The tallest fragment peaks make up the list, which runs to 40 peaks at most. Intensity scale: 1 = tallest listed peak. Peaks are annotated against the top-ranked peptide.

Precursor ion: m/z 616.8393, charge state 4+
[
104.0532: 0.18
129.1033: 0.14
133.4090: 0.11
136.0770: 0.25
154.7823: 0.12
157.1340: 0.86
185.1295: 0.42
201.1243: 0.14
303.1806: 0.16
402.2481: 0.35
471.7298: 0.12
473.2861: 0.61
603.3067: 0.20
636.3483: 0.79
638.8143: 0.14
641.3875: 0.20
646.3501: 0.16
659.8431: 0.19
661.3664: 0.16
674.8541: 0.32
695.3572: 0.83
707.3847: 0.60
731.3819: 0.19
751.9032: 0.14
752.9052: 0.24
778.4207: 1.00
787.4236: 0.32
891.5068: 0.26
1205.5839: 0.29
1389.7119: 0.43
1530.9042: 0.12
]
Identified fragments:
303.18 y3 +GAR
402.25 y4 +V
473.29 y5 +A
636.35 y6 +Y
707.38 y7 +A
778.42 y8 +A
891.51 y9 +I
185.13 b2 +AI
1389.71 b13
695.36 b13²⁺
751.90 b14²⁺ +L
787.42 b15²⁺ +A
157.13 a2
136.08 Y immonium
Proposed peptides:
1) AILESNPHEVLEGLAIAAYAVGAR: strong
Molecular formula: C110H178N30O34
Bonds covered: 10 of 23
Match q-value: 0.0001
Measured neutral mass: 2463.328 Da

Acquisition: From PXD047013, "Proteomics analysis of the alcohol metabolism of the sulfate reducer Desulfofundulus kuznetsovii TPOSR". Sample from Desulfofundulus sp. TPOSR. Experimental condition: strain: TPOSR (DSM 110707); genome: GCF_011393055.1; material: cells; treatment: lactate (20 mM) as electron donor; time: mid-exponential phase. Proteins were digested with trypsin. Instrument and fragmentation method: Orbitrap Exploris 480, HCD.